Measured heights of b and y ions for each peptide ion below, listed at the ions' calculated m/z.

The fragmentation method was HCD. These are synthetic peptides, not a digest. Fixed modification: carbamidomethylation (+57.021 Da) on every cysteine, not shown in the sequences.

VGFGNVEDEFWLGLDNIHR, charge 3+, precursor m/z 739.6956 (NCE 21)
157.0972 (118) (b2)
175.1190 (59) (y1)
304.1656 (118) (b3)
361.1870 (59) (b4)
412.7223 (118) (y7++)
469.2643 (118) (y8++)
475.2299 (59) (b5)
574.2984 (118) (b6)
654.3318 (118) (y5)
757.8730 (177) (y12++)
767.4158 (59) (y6)
822.3943 (1000) (y13++)
824.4373 (471) (y7)
871.9285 (294) (y14++)
928.9500 (235) (y15++)
937.5214 (118) (y8)
957.4607 (706) (y16++)
1030.9949 (235) (y17++)
1059.5056 (353) (y18++)
1094.4789 (118) (b10)
1280.5582 (118) (b11)

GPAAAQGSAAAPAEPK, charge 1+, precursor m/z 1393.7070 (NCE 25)
244.1656 (50) (y2)
368.1928 (40) (b5)
496.2514 (60) (b6)
541.2980 (670) (y5)
612.3351 (370) (y6)
640.3049 (50) (b8)
683.3723 (210) (y7)
711.3420 (110) (b9)
754.4094 (120) (y8)
782.3792 (240) (b10)
841.4414 (70) (y9)
853.4163 (1000) (b11)
898.4629 (210) (y10)
950.4690 (30) (b12)
1021.5061 (130) (b13)
1026.5215 (90) (y11)
1097.5586 (90) (y12)
1150.5487 (980) (b14)
1168.5957 (80) (y13)
1239.6328 (60) (y14)
1247.6014 (40) (b15)

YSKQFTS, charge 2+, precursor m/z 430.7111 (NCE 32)
106.0499 (1000) (y1)
207.0975 (650) (y2)
251.1026 (280) (b2)
354.1660 (80) (y3)
378.1898 (80) (b6++)
379.1976 (140) (b3)
482.2245 (160) (y4)
507.2562 (500) (b4)
610.3195 (540) (y5)
654.3246 (270) (b5)
697.3515 (780) (y6)

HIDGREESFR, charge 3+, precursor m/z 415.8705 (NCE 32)
175.1190 (140) (y1)
251.1503 (100) (b2)
290.1535 (10) (b5++)
322.1874 (20) (y2)
366.1772 (60) (b3)
409.2194 (110) (y3)
412.2065 (10) (y6++)
419.1961 (20) (b7++)
423.1987 (20) (b4)
440.7172 (1000) (y7++)
462.7121 (30) (b8++)
498.2307 (600) (y8++)
538.2620 (70) (y4)
554.7727 (690) (y9++)
667.3046 (90) (y5)

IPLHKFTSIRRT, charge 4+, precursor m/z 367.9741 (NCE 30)
211.1441 (70) (b2)
276.1666 (20) (y2)
316.6956 (20) (y5++)
367.2194 (50) (y6++)
382.5561 (690) (y9+++)
419.2527 (110) (b7++)
420.2508 (190) (y10+++)
440.7536 (300) (y7++)
452.6017 (540) (y11+++)
504.8011 (710) (y8++)
573.3306 (1000) (y9++)
629.8726 (350) (y10++)
880.4999 (20) (y7)

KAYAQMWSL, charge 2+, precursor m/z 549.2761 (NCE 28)
132.1019 (550) (y1)
200.1394 (40) (b2)
219.1339 (1000) (y2)
347.1731 (30) (b6++)
363.2027 (50) (b3)
405.2133 (100) (y3)
434.2398 (100) (b4)
440.2127 (50) (b7++)
536.2537 (40) (y4)
562.2984 (270) (b5)
693.3389 (740) (b6)
879.4182 (550) (b7)
966.4502 (350) (b8)

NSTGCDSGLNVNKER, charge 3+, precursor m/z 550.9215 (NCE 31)
175.1190 (70) (y1)
202.0822 (180) (b2)
273.6534 (20) (y4++)
303.1299 (20) (b3)
304.1616 (50) (y2)
323.1876 (10) (y5++)
380.2090 (50) (y6++)
432.2565 (50) (y3)
436.7511 (20) (y7++)
465.2618 (70) (y8++)
508.7778 (270) (y9++)
546.2994 (180) (y4)
566.2913 (300) (y10++)
645.3679 (90) (y5)
646.3066 (290) (y11++)
674.8173 (1000) (y12++)
725.3412 (620) (y13++)
759.4108 (190) (y6)
768.8572 (130) (y14++)
872.4948 (40) (y7)
929.5163 (80) (y8)
1016.5483 (80) (y9)
1131.5753 (80) (y10)

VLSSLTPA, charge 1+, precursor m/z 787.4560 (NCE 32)
187.1077 (1000) (y2)
213.1598 (340) (b2)
288.1554 (620) (y3)
300.1918 (240) (b3)
387.2238 (280) (b4)
401.2395 (260) (y4)
488.2715 (190) (y5)
500.3079 (190) (b5)
601.3555 (230) (b6)

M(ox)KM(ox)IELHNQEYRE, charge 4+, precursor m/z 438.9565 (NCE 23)
148.0604 (760) (y1)
212.0902 (60) (b3++)
234.1161 (20) (y3++)
268.6322 (20) (b4++)
276.1376 (120) (b2)
304.1616 (180) (y2)
333.1535 (120) (b5++)
362.6667 (40) (y5++)
386.5196 (20) (b9+++)
419.6881 (60) (y6++)
429.5338 (60) (b10+++)
444.2177 (100) (y10+++)
458.2250 (40) (b7++)
467.2249 (880) (y3)
488.2176 (120) (y7++)
515.2465 (100) (b8++)
535.9219 (180) (b12+++)
536.2571 (380) (b4)
544.7596 (1000) (y8++)
579.2758 (320) (b9++)
596.2675 (240) (y4)
609.2809 (420) (y9++)
643.7970 (60) (b10++)
665.8229 (100) (y10++)
724.3260 (40) (y5)
838.3690 (80) (y6)

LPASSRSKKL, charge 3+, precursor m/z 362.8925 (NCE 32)
132.1019 (150) (y1)
211.1441 (40) (b2)
260.1969 (360) (y2)
403.2481 (270) (y7++)
438.7667 (920) (y8++)
478.2878 (120) (b9++)
487.2931 (630) (y9++)
718.4570 (170) (y6)
805.4890 (930) (y7)
876.5261 (1000) (y8)

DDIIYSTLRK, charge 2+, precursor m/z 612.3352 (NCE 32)
147.1128 (20) (y1)
231.0612 (190) (b2)
303.2139 (20) (y2)
344.1452 (680) (b3)
384.2242 (50) (y6++)
416.2980 (30) (y3)
440.7662 (120) (y7++)
457.2293 (110) (b4)
497.3082 (80) (y8++)
517.3456 (70) (y4)
554.8217 (30) (y9++)
604.3777 (430) (y5)
620.2926 (10) (b5)
767.4410 (1000) (y6)
880.5251 (420) (y7)
993.6091 (30) (y8)

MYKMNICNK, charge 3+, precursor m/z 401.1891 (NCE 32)
131.0815 (232) (y2++)
147.1128 (878) (y1)
212.1067 (49) (b3++)
261.1557 (537) (y2)
295.1111 (37) (b2)
421.1864 (1000) (y3)
423.2061 (159) (b3)
454.2281 (390) (y7++)
534.2704 (378) (y4)
535.7597 (85) (y8++)
554.2465 (61) (b4)
648.3134 (378) (y5)
668.2895 (49) (b5)
779.3539 (1000) (y6)
781.3735 (98) (b6)
907.4488 (110) (y7)

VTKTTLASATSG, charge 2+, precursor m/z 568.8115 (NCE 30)
163.0713 (1000) (y2)
201.1234 (210) (b2)
264.1190 (450) (y3)
329.2183 (50) (b3)
335.1561 (60) (y4)
358.2211 (20) (b7++)
401.7371 (160) (b8++)
422.1881 (60) (y5)
430.2660 (70) (b4)
437.2556 (90) (b9++)
487.7795 (210) (b10++)
493.2253 (70) (y6)
531.3137 (110) (b5)
606.3093 (30) (y7)
644.3978 (160) (b6)
715.4349 (300) (b7)
802.4669 (210) (b8)
873.5040 (410) (b9)
936.4996 (120) (y10)
974.5517 (200) (b10)
1037.5474 (70) (y11)